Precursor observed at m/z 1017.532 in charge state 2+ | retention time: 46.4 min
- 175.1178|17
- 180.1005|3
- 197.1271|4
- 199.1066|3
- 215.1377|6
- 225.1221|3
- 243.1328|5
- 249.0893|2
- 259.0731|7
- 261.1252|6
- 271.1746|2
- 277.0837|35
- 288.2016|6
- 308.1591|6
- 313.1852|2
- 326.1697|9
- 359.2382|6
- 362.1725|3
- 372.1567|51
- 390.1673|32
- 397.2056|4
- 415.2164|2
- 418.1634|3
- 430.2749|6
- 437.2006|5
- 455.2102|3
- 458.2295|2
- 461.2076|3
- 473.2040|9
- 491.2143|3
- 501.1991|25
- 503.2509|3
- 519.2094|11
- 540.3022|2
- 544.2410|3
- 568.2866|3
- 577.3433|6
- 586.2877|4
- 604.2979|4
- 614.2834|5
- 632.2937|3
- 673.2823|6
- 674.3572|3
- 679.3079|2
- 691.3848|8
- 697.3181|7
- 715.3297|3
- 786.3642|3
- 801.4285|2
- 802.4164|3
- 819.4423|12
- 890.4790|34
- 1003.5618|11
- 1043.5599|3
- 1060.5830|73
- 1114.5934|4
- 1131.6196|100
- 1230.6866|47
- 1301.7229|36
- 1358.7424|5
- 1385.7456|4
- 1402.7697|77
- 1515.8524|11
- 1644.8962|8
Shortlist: {"ELM[Oxidation]EITAVAGLAQNFAALR": "99%"}
Modifications: oxidation on M3; Matched intensity: 90%; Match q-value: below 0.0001; Protein match: 3-hydroxy-3-methylglutaryl coenzyme A reductase (Fjoh_1418, A5FK21); Taxon: Flavobacterium johnsoniae; Precursor neutral mass: 2033.049 Da; Residues whose order the peaks leave open: E1-L2
Ions assigned: 175.1178 [y1]; 215.1377 [a2]; 225.1221 [b2-H2O]; 243.1328 [b2]; 249.0893 [int. M[Oxidation]E-CO]; 259.0731 [int. M[Oxidation]E-H2O]; 261.1252 [int. LM[Oxidation]]; 271.1746 [y2-NH3]; 277.0837 [int. M[Oxidation]E]; 288.2016 [y2]; 313.1852 [int. LAQ]; 326.1697 [b3-CH4SO]; 359.2382 [y3]; 362.1725 [a3]; 372.1567 [b3-H2O]; 390.1673 [b3]; 415.2164 [int. EITA]; 430.2749 [y4]; 455.2102 [b4-CH4SO]; 491.2143 [a4]; 501.1991 [b4-H2O]; 503.2509 [int. LM[Oxidation]EI]; 519.2094 [b4]; 577.3433 [y5]; 604.2979 [a5]; 614.2834 [b5-H2O]; 632.2937 [b5]; 674.3572 [y6-NH3]; 691.3848 [y6]; 715.3297 [b6-H2O]; 786.3642 [b7-H2O]; 802.4164 [y7-NH3]; 819.4423 [y7]; 890.4790 [y8]; 1003.5618 [y9]; 1043.5599 [y10-NH3]; 1060.5830 [y10]; 1114.5934 [y11-NH3]; 1131.6196 [y11]; 1230.6866 [y12]; 1301.7229 [y13]; 1385.7456 [y14-NH3]; 1402.7697 [y14]; 1515.8524 [y15]; 1644.8962 [y16]

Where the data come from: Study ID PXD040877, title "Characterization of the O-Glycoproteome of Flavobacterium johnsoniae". The sample was prepared from Flavobacterium johnsoniae UW101. Conditions of this sample: strain: UW101; material: soluble fraction; extract: SDS-PAGE gel bands, trypsin digest. The protein sample was treated with trypsin for digestion. Run on Orbitrap Fusion Lumos.